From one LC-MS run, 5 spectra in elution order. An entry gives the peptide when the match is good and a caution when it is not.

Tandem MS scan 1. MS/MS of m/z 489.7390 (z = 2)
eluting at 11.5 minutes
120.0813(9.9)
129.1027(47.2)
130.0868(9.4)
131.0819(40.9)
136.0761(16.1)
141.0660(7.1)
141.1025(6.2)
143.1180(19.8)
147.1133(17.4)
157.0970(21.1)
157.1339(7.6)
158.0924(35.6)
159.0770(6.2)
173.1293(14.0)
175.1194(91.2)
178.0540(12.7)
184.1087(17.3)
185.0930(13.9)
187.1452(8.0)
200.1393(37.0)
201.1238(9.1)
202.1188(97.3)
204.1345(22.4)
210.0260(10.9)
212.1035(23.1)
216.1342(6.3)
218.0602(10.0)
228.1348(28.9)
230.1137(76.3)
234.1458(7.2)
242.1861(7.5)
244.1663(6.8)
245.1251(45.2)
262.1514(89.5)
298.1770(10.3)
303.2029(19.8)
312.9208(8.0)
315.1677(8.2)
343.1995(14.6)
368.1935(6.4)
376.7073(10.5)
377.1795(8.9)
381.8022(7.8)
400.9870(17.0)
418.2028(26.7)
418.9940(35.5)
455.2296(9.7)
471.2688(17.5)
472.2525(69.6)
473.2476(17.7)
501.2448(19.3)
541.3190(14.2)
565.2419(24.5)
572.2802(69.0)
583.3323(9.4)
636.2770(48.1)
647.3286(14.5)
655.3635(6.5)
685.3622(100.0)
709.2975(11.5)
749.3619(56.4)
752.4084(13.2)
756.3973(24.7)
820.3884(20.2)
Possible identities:
- (cam)-TALAM(ox)GADR | high
PTMs: carbamidomethylation on the N-terminus and oxidation on M5
Bonds covered: 6 of 8
Annotation:
a1	131.0819
y1-NH3	158.0924
b1	159.0770
y1	175.1194
a2	202.1188
b2-H2O	212.1035
b2	230.1137
b3	343.1995
y4	418.2028
y5-CH4SO	501.2448
y5	565.2419
y6-CH4SO	572.2802
y6	636.2770
y7-CH4SO	685.3622
y7	749.3619
y8-CH4SO	756.3973
y8	820.3884

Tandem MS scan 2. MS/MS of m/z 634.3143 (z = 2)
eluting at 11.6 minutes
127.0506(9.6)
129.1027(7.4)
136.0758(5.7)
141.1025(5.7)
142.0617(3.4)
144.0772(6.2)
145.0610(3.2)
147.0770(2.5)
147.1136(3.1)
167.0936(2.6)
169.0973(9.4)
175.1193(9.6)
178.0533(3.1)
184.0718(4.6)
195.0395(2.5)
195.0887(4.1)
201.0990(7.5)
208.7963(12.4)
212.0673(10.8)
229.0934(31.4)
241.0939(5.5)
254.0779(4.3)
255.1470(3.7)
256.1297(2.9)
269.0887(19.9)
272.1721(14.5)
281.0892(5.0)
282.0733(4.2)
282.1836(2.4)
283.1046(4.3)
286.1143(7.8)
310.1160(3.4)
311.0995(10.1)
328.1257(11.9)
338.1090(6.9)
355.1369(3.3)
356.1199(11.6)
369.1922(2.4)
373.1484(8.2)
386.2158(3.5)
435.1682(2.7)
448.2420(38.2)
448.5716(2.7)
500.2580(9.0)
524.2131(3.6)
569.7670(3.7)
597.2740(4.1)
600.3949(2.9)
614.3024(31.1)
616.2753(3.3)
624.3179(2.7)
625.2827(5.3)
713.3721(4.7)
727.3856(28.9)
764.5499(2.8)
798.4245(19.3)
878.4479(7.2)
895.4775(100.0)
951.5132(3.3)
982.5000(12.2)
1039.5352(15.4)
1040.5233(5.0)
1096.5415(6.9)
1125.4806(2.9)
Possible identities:
- (cam)-NGGSPALNNNPR | moderate
Annotation:
int(GS-H2O)	127.0506
int(PA-CO)	141.1025
a1	144.0772
int(GS)	145.0610
int(PA)	169.0973
y1	175.1193
a2	201.0990
b2-NH3	212.0673
b2	229.0934
y2-NH3	255.1470
int(SPA)	256.1297
b3-NH3	269.0887
y2	272.1721
int(PAL)	282.1836
b3	286.1143
b4-H2O	355.1369
b4-NH3	356.1199
y3-NH3	369.1922
b4	373.1484
y3	386.2158
y8 2+	448.2420
y4	500.2580
b6-NH3	524.2131
y5-NH3	597.2740
y5	614.3024
y6	727.3856
y7	798.4245
y8-NH3	878.4479
y8	895.4775
y9	982.5000
y10	1039.5352

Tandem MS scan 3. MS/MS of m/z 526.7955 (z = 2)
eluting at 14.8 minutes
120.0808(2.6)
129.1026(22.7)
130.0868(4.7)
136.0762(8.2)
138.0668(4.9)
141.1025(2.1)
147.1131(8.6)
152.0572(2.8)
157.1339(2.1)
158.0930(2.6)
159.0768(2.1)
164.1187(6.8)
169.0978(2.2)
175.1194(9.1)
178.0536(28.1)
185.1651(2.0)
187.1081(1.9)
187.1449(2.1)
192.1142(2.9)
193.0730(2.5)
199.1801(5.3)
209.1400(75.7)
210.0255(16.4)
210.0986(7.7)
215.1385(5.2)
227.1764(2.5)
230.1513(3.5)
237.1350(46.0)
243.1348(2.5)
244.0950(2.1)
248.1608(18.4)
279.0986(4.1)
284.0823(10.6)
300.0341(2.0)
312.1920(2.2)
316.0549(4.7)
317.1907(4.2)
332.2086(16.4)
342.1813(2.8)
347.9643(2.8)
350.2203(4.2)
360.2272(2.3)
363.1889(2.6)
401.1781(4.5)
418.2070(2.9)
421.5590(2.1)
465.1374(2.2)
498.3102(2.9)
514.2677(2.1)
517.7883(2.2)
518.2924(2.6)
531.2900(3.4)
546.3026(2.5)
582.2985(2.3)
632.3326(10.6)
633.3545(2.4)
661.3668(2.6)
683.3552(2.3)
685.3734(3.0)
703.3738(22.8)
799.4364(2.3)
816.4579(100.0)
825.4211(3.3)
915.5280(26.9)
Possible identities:
- HVLATLGE(cam)R | moderate
Annotation:
y1-NH3	158.0930
y1	175.1194
int(TL-CO)	187.1449
a2	209.1400
int(TL)	215.1385
b2	237.1350
int(GE(cam))	244.0950
b3-H2O	332.2086
b3	350.2203
y3-NH3	401.1781
y3	418.2070
y4-NH3	514.2677
precursor-H2O 2+	517.7883
precursor-H2O 2+ iso1	518.2924
y4	531.2900
y5	632.3326
y6	703.3738
y7-NH3	799.4364
y7	816.4579
y8	915.5280

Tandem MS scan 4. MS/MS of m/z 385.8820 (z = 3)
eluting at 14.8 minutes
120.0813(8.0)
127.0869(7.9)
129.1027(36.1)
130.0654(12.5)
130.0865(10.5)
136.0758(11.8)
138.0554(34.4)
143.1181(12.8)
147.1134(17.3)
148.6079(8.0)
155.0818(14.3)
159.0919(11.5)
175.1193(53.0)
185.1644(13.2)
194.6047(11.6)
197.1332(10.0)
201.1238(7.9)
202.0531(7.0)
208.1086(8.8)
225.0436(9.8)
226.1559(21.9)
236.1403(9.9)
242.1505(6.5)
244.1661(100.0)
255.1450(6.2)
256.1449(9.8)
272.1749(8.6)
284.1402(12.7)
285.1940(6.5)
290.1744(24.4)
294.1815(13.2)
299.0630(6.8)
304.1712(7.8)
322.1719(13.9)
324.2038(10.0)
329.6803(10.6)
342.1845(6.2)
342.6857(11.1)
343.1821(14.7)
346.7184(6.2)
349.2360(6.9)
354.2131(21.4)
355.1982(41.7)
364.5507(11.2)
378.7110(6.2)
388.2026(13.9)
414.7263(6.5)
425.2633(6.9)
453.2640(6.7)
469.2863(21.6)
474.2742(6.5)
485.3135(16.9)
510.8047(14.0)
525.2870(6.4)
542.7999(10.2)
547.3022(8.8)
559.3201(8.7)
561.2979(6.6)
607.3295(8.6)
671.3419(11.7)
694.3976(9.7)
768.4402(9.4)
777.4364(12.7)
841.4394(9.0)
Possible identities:
- (cam)-AMKPWIQPK | very low
- AMK(cam)PWIQPK | very low
- AM(cam)KPWIQPK | very low
Too few site-determining ions to place the modification firmly.
Annotation for the first candidate:
y1-H2O	129.1027
y1-NH3	130.0865
y1	147.1134
imm. W	159.0919
b3 2+	194.6047
y2-H2O	226.1559
y2	244.1661
y3-H2O	354.2131
y3-NH3	355.1982
b3	388.2026
y4	485.3135
int(PWIQ)	525.2870
b5	671.3419
y6	768.4402

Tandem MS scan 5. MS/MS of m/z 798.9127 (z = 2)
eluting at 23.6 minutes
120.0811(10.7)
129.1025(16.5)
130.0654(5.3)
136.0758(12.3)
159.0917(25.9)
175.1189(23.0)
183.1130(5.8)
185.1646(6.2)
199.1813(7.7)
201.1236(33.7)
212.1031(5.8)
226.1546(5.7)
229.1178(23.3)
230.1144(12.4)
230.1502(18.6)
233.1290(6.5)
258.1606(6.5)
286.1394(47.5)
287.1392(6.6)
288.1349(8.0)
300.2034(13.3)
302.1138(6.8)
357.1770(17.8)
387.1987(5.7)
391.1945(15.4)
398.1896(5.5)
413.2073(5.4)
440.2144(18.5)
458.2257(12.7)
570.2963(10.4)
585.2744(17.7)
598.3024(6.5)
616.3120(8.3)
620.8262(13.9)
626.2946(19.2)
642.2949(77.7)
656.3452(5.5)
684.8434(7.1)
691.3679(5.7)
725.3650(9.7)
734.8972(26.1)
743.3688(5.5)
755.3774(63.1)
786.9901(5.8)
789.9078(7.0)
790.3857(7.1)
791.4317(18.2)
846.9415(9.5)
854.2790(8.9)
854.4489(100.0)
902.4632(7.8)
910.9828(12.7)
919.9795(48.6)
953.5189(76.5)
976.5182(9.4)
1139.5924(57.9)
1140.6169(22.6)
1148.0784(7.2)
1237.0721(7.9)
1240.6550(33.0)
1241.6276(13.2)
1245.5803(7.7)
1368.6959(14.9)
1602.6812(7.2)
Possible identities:
- DLGATWVVLGH(cam)SER | moderate
Annotation:
imm. W	159.0917
y1	175.1189
a2	201.1236
int(GAT-H2O)	212.1031
b2	229.1178
int(GAT)	230.1144
b3	286.1394
y2-NH3	287.1392
int(TW)	288.1349
b4	357.1770
y3	391.1945
b5-H2O	440.2144
b5	458.2257
y9 2+	570.2963
y4	585.2744
y10 2+	620.8262
b6-H2O	626.2946
y5	642.2949
y11 2+	656.3452
y12 2+	684.8434
b7-H2O	725.3650
b7	743.3688
y6	755.3774
precursor-H2O 2+	789.9078
precursor-NH3 2+	790.3857
y7	854.4489
y8	953.5189
y9	1139.5924
y10	1240.6550
y12	1368.6959

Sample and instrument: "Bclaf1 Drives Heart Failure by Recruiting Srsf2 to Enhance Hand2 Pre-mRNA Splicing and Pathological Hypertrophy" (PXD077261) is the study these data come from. The sample material stems from Mus musculus. The study examines how Bclaf1 drives pathological cardiac hypertrophy and heart failure with reduced ejection fraction in mice, acting with the splicing factor Srsf2 on Hand2 pre-mRNA splicing. The two mass spectrometry runs are in-gel digests of stained protein bands, likely from a pull-down used to identify Bclaf1 interaction partners. Stained gel bands destained, reduced with DTT, alkylated with IAM, in-gel trypsin digestion, C18 desalting. Sample details: extract: gel band, in-gel tryptic digest. Digestion protease: trypsin. Acquisition details: instrument Q Exactive, fragmentation HCD.